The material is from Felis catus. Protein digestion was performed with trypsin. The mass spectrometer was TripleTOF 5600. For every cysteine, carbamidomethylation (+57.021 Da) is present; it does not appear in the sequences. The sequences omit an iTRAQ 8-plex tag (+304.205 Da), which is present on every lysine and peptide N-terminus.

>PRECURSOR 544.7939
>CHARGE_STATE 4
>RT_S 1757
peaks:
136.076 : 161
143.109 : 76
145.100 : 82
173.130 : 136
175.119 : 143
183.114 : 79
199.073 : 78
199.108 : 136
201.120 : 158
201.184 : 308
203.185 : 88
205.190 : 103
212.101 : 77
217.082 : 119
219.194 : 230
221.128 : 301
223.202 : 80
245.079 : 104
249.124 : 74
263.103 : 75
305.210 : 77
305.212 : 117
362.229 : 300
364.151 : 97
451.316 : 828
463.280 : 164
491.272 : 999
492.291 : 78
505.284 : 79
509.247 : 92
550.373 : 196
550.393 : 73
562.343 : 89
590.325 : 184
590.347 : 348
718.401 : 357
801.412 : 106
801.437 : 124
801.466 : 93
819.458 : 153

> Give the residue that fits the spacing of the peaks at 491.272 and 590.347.
The spacing comes out at 99.075. That corresponds to valine (V), residue mass 99.068.

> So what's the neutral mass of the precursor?
The expression (m/z − 1.00728) × 4 evaluates to 2175.146 Da.

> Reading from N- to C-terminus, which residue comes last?
Lysine, symbol K.

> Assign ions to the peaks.
451.316 y1, 550.393 y2, 362.229 b1, 491.272 b2, 590.347 b3, 718.401 b4, 819.458 b5, 801.437 b5-H2O, 463.280 a2, 562.343 a3, 199.073 int. DT-H2O, 217.082 int. DT, 221.128 int. TF-CO, 249.124 int. TF, 263.103 int. FD, 364.151 int. TFD, 305.212 whole tag

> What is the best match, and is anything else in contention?
GEVQTVTFDTDEVK - 99%

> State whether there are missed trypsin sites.
No site was missed.